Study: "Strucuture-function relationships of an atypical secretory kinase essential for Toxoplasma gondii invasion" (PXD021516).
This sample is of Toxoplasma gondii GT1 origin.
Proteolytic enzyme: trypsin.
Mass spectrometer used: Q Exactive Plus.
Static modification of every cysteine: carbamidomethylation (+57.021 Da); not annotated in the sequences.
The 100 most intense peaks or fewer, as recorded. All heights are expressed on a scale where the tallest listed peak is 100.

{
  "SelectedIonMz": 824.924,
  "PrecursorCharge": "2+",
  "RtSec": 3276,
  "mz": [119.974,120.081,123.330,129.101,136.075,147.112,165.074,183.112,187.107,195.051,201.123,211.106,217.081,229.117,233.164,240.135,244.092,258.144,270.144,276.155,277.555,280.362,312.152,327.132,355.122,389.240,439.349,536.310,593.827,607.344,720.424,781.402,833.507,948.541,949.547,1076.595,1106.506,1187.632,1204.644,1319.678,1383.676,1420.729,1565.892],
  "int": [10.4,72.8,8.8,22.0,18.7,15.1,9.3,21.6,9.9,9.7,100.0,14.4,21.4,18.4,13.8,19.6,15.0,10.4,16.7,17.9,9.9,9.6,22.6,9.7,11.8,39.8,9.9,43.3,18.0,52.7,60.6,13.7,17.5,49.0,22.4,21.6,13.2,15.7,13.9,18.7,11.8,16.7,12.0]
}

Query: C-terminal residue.
K, lysine.

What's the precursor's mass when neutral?
1647.833 Da, i.e. (m/z − 1.00728) × 2.

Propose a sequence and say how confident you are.
EVTDQQDILAFLEK
Match probability: 99%

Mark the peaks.
| m/z | ion |
|---|---|
| 120.08 | imm(F) |
| 129.10 | y1-H2O |
| 147.11 | y1 |
| 201.12 | a2 |
| 211.11 | b2-H2O |
| 217.08 | int TD |
| 229.12 | b2 |
| 244.09 | int DQ |
| 258.14 | y2-H2O |
| 276.16 | y2 |
| 312.15 | b3-H2O |
| 389.24 | y3 |
| 536.31 | y4 |
| 593.83 | y10-H2O++ |
| 607.34 | y5 |
| 720.42 | y6 |
| 833.51 | y7 |
| 948.54 | y8 |
| 949.55 | y8 13C |
| 1076.60 | y9 |
| 1187.63 | y10-NH3 |
| 1204.64 | y10 |
| 1319.68 | y11 |
| 1420.73 | y12 |

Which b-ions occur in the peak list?
b2.

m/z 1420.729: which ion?
m/z 1420.729 is assigned as y12, that is, the last 12 residues (TDQQDILAFLEK), charge 1+.

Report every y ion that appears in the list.
y1, y2, y3, y4, y5, y6, y7, y8, y9, y10, y11 and y12.

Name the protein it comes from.
High-temperature-induced dauer-formation protein (TGGT1_235490, S7URK2), residues 852 to 865.